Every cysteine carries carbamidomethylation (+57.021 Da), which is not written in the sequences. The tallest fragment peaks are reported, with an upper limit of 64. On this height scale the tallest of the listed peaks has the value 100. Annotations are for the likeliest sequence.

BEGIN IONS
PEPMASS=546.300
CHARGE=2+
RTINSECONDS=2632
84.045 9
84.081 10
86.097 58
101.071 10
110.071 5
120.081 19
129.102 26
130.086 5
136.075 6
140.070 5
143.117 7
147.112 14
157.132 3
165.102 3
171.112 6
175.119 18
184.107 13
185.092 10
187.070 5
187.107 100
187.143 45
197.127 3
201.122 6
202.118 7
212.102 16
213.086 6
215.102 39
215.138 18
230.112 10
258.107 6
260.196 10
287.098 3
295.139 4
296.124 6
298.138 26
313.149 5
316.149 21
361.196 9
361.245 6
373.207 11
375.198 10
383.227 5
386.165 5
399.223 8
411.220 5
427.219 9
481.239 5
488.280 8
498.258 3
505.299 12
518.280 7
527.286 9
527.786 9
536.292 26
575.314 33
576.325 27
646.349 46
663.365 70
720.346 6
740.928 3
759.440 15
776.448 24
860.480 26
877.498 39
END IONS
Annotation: a2 = 187.107 | y7 = 663.365 | imm L/I = 86.097 | internal TL-CO = 187.143 | y9 = 877.498 | b2 = 215.102 | y1-H2O = 129.102 | b3-H2O = 298.138 | y8 = 776.448 | b3 = 316.149 | internal TL = 215.138 | y1 = 147.112 | y5 = 505.299 | internal TLSA = 373.207 | y2 = 260.196 | imm K-NH3 = 84.081 | internal VT = 201.122 | y3 = 361.245 | y1-NH3 = 130.086 | b4-H2O = 411.220 | internal TL-H2O = 197.127 | b5-H2O = 498.258
What it could be:
- DVTLSAGSTLK (confidence 99%)
PTMs: none; Elemental formula: C46H82N12O18; Monoisotopic mass: 1090.5870 Da; Explained intensity: 55%; Neutral mass: 1090.585 Da
Probably co-isolated: QTTLASLAER/2 at m/z 545.30, with y1 = 175.119 | b2 = 230.112 | y3 = 375.198 | y4 = 488.280 | y5 = 575.314 | y6 = 646.349 | y8 = 860.480

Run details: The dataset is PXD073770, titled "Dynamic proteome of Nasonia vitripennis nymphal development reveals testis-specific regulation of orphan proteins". The material is from Nasonia vitripennis. The proteins underwent trypsin digestion. Run on Q Exactive HF.